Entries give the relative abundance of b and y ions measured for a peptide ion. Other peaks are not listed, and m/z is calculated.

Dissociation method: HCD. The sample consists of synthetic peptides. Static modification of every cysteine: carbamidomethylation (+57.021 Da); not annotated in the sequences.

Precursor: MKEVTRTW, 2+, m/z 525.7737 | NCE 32
205.0972 | 20 (y1);
260.1427 | 110 (b2);
306.1448 | 20 (y2);
389.1853 | 100 (b3);
460.2534 | 230 (y7++);
462.2459 | 30 (y3);
488.2537 | 20 (b4);
563.2936 | 160 (y4);
662.3621 | 320 (y5);
745.4025 | 10 (b6);
791.4046 | 999 (y6);
919.4996 | 130 (y7)

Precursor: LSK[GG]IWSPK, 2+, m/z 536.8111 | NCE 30
147.1128 | 649 (y1);
201.1234 | 460 (b2);
244.1656 | 939 (y2);
331.1976 | 909 (y3);
436.7531 | 300 (y6++);
443.2613 | 330 (b3);
480.2691 | 779 (y7++);
517.2769 | 649 (y4);
556.3453 | 160 (b4);
630.3610 | 739 (y5);
742.4246 | 180 (b5);
872.4988 | 599 (y6);
959.5309 | 999 (y7)

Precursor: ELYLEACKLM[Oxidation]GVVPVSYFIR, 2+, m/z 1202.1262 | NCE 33
175.1190 | 180 (y1);
243.1339 | 220 (b2);
406.1973 | 250 (b3);
435.2714 | 90 (y3);
519.2813 | 90 (b4);
648.3239 | 30 (b5);
685.3668 | 160 (y5);
719.3610 | 50 (b6);
842.9493 | 40 (y14++);
878.4678 | 40 (y15++);
881.4880 | 999 (y7);
980.5564 | 340 (y8);
1079.6248 | 110 (y9);
1081.0629 | 30 (y18++);
1120.5707 | 170 (b9);
1136.6462 | 430 (y10);
1283.6816 | 140 (y11);
1396.7657 | 130 (y12);
1522.7644 | 30 (b13)

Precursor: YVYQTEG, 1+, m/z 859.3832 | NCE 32
205.0819 | 80 (y2);
263.1390 | 999 (b2);
306.1296 | 170 (y3);
426.2024 | 220 (b3);
434.1881 | 110 (y4);
554.2609 | 90 (b4);
655.3086 | 70 (b5)

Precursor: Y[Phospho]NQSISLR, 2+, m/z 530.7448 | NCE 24
175.1190 | 150 (y1);
288.2030 | 120 (y2);
352.2085 | 90 (y6++);
358.0799 | 450 (b2);
375.2350 | 999 (y3);
409.2299 | 80 (y7++);
486.1384 | 420 (b3);
488.3191 | 320 (y4);
573.1705 | 140 (b4);
575.3511 | 859 (y5);
686.2545 | 50 (b5);
703.4097 | 519 (y6);
817.4526 | 40 (y7);
886.3706 | 10 (b7)

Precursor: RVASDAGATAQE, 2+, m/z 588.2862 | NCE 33
148.0604 | 258 (y1);
256.1768 | 31 (b2);
276.1190 | 474 (y2);
300.6586 | 41 (b6++);
327.2139 | 62 (b3);
329.1694 | 103 (b7++);
347.1561 | 124 (y3);
364.6879 | 165 (b8++);
414.2459 | 31 (b4);
415.2118 | 299 (b9++);
448.2038 | 41 (y4);
450.7303 | 41 (b10++);
514.7596 | 21 (b11++);
529.2729 | 350 (b5);
576.2624 | 10 (y6);
600.3100 | 258 (b6);
657.3315 | 505 (b7);
728.3686 | 999 (b8);
829.4163 | 741 (b9);
900.4534 | 844 (b10);
1028.5120 | 185 (b11)

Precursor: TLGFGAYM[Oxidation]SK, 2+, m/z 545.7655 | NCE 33
147.1128 | 50 (y1);
215.1390 | 579 (b2);
234.1448 | 100 (y2);
272.1605 | 320 (b3);
381.1802 | 240 (y3);
410.1889 | 50 (y7++);
544.2436 | 210 (y4);
615.2807 | 120 (y5);
672.3021 | 589 (y6);
819.3705 | 160 (y7);
876.3920 | 999 (y8);
989.4761 | 20 (y9)

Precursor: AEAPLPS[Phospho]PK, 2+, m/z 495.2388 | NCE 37
147.1128 | 120 (y1);
201.0870 | 999 (b2);
244.1656 | 210 (y2);
272.1241 | 80 (b3);
359.6804 | 100 (y6++);
369.1768 | 20 (b4);
508.2167 | 360 (y4);
621.3008 | 60 (y5);
718.3535 | 180 (y6);
789.3906 | 90 (y7)